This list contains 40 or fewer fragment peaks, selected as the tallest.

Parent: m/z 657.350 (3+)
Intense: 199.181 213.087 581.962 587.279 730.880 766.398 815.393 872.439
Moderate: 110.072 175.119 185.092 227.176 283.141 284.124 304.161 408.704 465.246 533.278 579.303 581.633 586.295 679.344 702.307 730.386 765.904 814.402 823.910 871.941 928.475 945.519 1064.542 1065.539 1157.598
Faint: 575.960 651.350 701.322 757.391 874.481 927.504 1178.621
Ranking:
1. LLPDAPNALHILDGPEQ[Deamidated]R 0.99
Formula: C87H140N24O28
Calculated mass: 1969.0269 Da
Bond coverage: 12 of 17
Protein: Phosphatidylinositol 4-phosphate 5-kinase-like protein 1 (PIP5KL1, Q5T9C9)
Organism: Homo sapiens
Precursor neutral mass: 1969.028 Da
Ion assignments: 175.119 y(1) | 304.161 y(2) | 587.279 y(5) | 702.307 y(6) | 815.393 y(7) | 928.475 y(8) | 1065.539 y(9) | 1178.621 y(10) | 730.880 y(13)^2 | 766.398 y(14)^2 | 823.910 y(15)^2 | 872.439 y(16)^2 | 581.962 y(16)^3 | 227.176 b(2) | 757.391 y(14)-H2O^2 | 199.181 a(2) | 651.350 precursor-H2O^3 | 185.092 int. PD-CO | 213.087 int. PD | 283.141 int. APN | 284.124 int. PDA | 110.072 imm. H

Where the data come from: Sample from Homo sapiens. Proteolysis was carried out with trypsin. Method used for fragmentation: HCD.